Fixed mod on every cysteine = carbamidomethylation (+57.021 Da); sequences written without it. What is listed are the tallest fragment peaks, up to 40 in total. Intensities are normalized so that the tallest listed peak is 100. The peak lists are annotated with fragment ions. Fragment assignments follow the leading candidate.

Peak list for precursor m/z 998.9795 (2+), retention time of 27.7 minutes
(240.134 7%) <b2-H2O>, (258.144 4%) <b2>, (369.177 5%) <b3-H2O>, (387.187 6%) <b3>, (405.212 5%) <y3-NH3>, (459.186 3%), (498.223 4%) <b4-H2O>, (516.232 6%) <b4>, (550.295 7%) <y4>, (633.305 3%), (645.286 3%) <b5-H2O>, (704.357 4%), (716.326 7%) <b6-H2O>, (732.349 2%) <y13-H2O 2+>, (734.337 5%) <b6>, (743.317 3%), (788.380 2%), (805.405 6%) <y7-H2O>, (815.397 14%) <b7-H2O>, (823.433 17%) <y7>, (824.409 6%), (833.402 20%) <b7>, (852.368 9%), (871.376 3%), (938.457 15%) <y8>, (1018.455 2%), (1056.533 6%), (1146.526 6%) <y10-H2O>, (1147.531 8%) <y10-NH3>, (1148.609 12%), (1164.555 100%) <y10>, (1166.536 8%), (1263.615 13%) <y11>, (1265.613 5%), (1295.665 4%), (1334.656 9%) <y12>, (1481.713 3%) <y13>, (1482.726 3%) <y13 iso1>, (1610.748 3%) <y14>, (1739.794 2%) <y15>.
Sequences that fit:
  EKEEFAVPEN[Deamidated]SSVQQFK (98%)
Theoretical neutral mass: 1995.9426 Da
Explained intensity: 80%
Bond coverage: 9 of 16
Measured neutral mass: 1995.944 Da

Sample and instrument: Source organism: Homo sapiens. Experimental condition: run type: fraction series; strain: MHCC97H; material: cells; health: hepatocellular carcinoma; method: Q Exactive, data-dependent LC-MS/MS; fraction: fraction 20. Peptides were fragmented with HCD.